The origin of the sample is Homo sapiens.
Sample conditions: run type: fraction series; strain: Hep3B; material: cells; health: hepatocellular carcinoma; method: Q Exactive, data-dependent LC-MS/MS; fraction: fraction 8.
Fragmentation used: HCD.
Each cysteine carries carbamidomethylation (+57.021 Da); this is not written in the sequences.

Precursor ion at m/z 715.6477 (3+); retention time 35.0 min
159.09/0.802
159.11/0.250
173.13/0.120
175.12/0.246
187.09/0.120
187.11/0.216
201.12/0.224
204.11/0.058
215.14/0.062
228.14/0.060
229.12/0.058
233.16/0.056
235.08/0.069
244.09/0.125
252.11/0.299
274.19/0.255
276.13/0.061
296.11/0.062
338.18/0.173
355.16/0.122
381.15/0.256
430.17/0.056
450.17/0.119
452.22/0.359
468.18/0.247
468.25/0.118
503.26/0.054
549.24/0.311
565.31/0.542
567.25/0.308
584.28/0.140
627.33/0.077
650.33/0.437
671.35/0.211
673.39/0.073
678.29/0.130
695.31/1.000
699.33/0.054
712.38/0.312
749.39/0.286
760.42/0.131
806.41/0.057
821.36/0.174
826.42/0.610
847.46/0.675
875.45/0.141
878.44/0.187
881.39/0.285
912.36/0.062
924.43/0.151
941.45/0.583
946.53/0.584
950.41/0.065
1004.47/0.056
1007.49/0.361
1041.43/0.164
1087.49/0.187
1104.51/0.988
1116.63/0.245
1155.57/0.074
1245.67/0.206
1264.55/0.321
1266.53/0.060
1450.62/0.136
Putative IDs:
* NHESVQWCYDNFINYR: 0.99
Modifications: only the fixed ones; Calculated mass: 2143.9170 Da; Error: +2.0 ppm; Share of listed intensity explained: 61%; Source protein: ATP-dependent RNA helicase DHX15 (DHX15, O43143); Location: 637-652; Organism: Homo sapiens; Measured neutral mass: 2143.921 Da
Matched peaks:
159.09/0.802 "immonium W"
159.11/0.250 "SV-CO internal"
173.13/0.120 "n/a"
175.12/0.246 "y1"
187.09/0.120 "n/a"
187.11/0.216 "SV internal"
201.12/0.224 "n/a"
204.11/0.058 "n/a"
215.14/0.062 "n/a"
228.14/0.060 "VQ internal"
229.12/0.058 "n/a"
233.16/0.056 "n/a"
235.08/0.069 "b2-NH3"
244.09/0.125 "n/a"
252.11/0.299 "b2"
274.19/0.255 "n/a"
276.13/0.061 "n/a"
296.11/0.062 "n/a"
338.18/0.173 "y2"
355.16/0.122 "n/a"
381.15/0.256 "b3"
430.17/0.056 "n/a"
450.17/0.119 "b4-H2O"
452.22/0.359 "y3"
468.18/0.247 "b4"
468.25/0.118 "n/a"
503.26/0.054 "n/a"
549.24/0.311 "b5-H2O"
565.31/0.542 "y4"
567.25/0.308 "b5"
584.28/0.140 "n/a"
627.33/0.077 "n/a"
650.33/0.437 "n/a"
671.35/0.211 "n/a"
673.39/0.073 "n/a"
678.29/0.130 "b6-NH3"
695.31/1.000 "b6"
699.33/0.054 "n/a"
712.38/0.312 "y5"
749.39/0.286 "n/a"
760.42/0.131 "n/a"
806.41/0.057 "n/a"
821.36/0.174 "n/a"
826.42/0.610 "y6"
847.46/0.675 "n/a"
875.45/0.141 "n/a"
878.44/0.187 "n/a"
881.39/0.285 "b7"
912.36/0.062 "n/a"
924.43/0.151 "y7-NH3"
941.45/0.583 "y7"
946.53/0.584 "n/a"
950.41/0.065 "n/a"
1004.47/0.056 "n/a"
1007.49/0.361 "n/a"
1041.43/0.164 "b8"
1087.49/0.187 "y8-NH3"
1104.51/0.988 "y8"
1116.63/0.245 "n/a"
1155.57/0.074 "n/a"
1245.67/0.206 "n/a"
1264.55/0.321 "y9"
1266.53/0.060 "n/a"
1450.62/0.136 "y10"